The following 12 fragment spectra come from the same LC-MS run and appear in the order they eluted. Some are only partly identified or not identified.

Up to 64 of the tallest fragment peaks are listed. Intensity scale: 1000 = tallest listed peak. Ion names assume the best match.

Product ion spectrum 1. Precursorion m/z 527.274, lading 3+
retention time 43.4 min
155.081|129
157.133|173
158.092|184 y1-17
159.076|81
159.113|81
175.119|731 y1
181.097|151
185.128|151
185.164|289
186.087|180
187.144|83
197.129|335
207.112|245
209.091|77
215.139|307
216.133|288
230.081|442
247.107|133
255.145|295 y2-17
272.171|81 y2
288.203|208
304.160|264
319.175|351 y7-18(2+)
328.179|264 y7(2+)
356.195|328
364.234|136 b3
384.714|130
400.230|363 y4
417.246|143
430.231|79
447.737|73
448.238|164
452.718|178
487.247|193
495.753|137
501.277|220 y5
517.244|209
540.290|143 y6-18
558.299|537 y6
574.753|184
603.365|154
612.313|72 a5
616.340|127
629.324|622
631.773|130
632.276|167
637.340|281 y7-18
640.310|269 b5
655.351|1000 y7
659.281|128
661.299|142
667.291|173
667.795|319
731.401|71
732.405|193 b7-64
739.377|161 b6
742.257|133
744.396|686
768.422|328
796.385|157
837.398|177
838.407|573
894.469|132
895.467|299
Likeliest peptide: IIHM(+15.99)EVGQPGTGAPR with an M+1 precursor
Certainty: 0.99
Cleavages seen: 9 of 14

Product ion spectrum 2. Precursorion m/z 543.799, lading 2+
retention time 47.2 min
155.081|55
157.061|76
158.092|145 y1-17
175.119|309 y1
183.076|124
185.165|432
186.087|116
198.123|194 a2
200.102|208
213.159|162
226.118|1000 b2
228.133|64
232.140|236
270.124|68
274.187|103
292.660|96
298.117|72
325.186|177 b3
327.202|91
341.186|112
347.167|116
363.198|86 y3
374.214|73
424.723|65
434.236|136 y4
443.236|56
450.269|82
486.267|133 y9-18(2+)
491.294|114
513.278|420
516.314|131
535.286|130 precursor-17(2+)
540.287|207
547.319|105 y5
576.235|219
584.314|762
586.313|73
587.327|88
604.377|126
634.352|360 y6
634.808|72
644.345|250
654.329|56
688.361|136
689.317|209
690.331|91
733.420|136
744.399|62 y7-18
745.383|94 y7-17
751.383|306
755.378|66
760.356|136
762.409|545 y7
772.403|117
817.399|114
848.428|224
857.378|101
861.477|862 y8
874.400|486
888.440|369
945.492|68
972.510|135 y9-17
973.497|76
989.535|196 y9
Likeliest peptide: PQVQSLATSR
Certainty: 0.99
Cleavages seen: 8 of 9

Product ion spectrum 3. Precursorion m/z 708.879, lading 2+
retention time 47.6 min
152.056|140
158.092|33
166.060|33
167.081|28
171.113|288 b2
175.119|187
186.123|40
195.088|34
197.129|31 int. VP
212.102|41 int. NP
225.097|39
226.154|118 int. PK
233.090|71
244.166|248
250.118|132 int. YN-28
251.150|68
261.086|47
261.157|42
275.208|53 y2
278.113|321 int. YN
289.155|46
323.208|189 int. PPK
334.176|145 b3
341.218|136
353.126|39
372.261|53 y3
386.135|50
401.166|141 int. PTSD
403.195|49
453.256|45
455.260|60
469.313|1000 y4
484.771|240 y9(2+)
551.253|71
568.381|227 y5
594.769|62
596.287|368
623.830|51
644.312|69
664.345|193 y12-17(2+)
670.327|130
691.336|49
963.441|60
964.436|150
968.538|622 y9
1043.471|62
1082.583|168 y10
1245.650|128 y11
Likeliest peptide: AVYNPTSDVPPKK with an M+1 precursor
Certainty: 0.99
Cleavages seen: 7 of 12

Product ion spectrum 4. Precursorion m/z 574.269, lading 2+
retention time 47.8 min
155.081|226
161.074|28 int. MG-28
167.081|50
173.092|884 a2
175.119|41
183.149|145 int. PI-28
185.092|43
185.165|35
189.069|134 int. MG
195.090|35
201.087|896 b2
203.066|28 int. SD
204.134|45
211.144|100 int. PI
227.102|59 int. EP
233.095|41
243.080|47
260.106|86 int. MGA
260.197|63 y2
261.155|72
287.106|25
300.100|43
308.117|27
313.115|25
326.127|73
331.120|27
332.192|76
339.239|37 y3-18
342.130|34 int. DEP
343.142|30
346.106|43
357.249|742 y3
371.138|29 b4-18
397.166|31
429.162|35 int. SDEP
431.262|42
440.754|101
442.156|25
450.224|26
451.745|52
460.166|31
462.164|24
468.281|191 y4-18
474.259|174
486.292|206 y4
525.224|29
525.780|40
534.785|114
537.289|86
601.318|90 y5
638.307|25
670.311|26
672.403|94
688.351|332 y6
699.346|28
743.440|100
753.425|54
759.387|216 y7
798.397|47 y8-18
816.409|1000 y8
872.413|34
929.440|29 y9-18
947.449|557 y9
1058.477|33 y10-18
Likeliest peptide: AEMGASDEPIK
Certainty: 0.99
Cleavages seen: 8 of 10

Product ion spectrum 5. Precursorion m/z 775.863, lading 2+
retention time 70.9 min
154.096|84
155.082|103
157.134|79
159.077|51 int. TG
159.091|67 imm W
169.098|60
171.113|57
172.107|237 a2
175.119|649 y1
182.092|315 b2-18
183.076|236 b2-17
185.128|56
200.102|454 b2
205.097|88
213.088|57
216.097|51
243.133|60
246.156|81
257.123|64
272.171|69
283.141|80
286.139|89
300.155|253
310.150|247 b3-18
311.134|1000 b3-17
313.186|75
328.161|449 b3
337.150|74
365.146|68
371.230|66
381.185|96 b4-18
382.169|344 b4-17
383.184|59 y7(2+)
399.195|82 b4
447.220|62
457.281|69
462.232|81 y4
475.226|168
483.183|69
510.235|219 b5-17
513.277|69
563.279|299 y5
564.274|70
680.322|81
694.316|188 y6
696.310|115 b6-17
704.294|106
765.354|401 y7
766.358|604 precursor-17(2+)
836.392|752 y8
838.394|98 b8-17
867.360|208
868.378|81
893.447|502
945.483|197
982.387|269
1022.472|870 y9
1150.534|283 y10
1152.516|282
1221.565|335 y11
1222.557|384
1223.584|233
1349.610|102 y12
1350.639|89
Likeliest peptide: QAQAQWAAMTGTER with an M+2 precursor
Certainty: 0.99
Cleavages seen: 10 of 13

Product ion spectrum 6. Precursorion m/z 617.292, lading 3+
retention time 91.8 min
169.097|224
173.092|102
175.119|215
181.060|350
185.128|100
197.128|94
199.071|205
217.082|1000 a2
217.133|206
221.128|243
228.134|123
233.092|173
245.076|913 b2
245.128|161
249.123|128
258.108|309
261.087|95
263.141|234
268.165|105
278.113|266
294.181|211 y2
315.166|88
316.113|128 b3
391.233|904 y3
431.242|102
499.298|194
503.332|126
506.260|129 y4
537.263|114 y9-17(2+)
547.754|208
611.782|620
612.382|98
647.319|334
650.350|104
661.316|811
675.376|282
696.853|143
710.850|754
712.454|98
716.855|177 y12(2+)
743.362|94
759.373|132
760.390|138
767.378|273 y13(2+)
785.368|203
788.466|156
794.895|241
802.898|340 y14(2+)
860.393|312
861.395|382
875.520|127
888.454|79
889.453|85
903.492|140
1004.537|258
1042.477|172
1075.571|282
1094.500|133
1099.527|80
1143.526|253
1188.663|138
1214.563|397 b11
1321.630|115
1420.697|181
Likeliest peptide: DEATGERLDNLEDPFK with an M+1 precursor
Certainty: 0.90
Cleavages seen: 7 of 15

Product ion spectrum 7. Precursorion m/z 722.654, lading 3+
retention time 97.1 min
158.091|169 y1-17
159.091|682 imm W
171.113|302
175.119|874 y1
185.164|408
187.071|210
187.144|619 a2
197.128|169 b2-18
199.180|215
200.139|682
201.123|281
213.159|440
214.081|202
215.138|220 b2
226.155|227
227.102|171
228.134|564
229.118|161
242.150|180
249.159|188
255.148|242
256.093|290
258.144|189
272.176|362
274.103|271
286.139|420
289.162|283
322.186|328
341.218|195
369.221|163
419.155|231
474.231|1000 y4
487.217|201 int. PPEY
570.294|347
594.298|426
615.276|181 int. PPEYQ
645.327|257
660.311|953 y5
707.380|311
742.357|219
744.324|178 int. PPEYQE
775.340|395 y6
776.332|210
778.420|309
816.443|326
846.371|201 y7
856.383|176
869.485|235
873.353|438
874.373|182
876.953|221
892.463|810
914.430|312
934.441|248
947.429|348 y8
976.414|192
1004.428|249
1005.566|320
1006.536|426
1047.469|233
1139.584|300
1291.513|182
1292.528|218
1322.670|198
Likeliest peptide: TIPPEYQEEMTADWPSDR with an M+1 precursor
Certainty: 0.90
Cleavages seen: 7 of 17

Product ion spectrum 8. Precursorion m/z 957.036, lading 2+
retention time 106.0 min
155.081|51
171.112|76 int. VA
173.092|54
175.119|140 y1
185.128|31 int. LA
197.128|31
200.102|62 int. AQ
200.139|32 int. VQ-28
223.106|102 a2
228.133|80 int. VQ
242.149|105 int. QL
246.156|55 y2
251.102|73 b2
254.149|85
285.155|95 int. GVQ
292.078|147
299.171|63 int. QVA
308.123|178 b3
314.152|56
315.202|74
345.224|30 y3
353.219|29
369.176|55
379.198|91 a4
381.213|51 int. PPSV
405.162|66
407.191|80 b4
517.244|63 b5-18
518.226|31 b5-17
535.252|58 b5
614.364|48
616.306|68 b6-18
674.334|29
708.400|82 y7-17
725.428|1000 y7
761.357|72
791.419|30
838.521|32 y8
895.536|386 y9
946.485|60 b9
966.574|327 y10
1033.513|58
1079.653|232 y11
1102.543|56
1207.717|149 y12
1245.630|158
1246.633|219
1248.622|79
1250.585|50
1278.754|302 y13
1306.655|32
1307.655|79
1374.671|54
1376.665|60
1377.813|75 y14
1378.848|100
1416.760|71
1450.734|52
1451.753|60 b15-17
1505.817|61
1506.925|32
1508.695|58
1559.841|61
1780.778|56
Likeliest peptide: SYGVQVAQLAGLPPSVVAR with an M+1 precursor
Certainty: 0.99
Cleavages seen: 14 of 18

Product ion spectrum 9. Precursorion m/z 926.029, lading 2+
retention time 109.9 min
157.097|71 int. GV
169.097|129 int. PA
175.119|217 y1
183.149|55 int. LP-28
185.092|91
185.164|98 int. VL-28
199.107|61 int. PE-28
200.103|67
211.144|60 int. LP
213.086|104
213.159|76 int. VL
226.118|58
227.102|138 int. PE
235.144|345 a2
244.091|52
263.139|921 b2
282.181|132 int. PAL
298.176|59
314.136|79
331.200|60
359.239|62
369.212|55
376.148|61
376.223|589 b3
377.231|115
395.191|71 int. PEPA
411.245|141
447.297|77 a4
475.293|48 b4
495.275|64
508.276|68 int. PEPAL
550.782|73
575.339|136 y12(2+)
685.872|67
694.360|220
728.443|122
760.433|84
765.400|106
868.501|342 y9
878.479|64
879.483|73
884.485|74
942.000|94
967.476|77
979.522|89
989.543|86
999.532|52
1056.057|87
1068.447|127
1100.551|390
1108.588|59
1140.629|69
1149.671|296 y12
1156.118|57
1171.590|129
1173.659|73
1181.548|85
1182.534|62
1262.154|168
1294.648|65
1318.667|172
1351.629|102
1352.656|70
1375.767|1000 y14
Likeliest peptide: YVLVPEPALPNGGVVIGR with an M+1 precursor
Certainty: 0.80

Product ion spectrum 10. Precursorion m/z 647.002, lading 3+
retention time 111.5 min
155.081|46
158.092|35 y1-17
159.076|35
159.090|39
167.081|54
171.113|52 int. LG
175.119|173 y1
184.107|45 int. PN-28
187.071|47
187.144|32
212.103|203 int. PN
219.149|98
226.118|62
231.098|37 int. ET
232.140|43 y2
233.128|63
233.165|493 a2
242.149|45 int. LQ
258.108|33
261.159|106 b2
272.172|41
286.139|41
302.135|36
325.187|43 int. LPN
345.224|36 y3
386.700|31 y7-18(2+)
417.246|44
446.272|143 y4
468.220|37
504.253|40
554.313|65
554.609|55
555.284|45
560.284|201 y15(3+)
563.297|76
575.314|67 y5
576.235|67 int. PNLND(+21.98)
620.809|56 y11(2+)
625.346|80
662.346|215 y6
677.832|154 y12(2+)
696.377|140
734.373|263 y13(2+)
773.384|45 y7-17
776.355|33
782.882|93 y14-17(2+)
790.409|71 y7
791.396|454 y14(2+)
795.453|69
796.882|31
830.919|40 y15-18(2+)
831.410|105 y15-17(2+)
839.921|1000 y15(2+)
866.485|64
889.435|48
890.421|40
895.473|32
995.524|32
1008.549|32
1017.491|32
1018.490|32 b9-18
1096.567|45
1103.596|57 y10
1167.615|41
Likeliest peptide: FLPNLNDVTLQSETLGR, carrying a sodium ion in place of a proton (+21.982 Da) at an undetermined site
Certainty: 0.90

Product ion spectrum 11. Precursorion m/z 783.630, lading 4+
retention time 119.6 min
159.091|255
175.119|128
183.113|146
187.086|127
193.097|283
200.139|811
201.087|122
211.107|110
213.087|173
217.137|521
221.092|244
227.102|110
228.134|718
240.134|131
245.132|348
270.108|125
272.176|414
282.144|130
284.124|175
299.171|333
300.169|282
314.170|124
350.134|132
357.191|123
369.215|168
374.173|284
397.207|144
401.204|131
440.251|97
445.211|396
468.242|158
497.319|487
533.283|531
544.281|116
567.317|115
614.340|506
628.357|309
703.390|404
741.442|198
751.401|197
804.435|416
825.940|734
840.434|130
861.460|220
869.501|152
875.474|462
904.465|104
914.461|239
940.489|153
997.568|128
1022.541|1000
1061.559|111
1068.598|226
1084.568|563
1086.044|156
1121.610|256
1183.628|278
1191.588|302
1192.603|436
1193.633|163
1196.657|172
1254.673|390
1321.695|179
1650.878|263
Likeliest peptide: none found

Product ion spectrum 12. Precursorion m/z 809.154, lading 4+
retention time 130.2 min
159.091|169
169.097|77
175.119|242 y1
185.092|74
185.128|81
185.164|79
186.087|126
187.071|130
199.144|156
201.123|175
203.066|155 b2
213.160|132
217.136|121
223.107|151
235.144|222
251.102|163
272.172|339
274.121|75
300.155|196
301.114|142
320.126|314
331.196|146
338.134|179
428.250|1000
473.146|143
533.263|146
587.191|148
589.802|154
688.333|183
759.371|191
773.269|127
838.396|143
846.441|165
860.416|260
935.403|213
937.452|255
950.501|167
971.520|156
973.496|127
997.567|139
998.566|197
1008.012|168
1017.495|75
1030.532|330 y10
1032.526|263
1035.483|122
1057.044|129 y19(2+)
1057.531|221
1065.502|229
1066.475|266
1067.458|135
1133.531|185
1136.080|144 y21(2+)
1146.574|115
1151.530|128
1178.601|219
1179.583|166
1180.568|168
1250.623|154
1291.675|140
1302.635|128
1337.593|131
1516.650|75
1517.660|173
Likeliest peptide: SDTTQSLDLSAVDAYLRDHLPGYAGPLEAR with an M+2 precursor
Certainty: 0.60

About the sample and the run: Species in the dataset: Alteromonas macleodii and Ruegeria pomeroyi DSS-3. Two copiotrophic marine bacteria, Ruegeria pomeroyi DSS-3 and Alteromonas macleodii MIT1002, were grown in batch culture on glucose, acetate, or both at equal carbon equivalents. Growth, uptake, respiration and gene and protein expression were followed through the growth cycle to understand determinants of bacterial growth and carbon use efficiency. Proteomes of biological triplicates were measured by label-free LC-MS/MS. Recorded for this sample: strain: DSS-3; material: cells; medium: acetate. Protein digestion was performed with trypsin. Measurements were performed with Orbitrap Fusion as the instrument.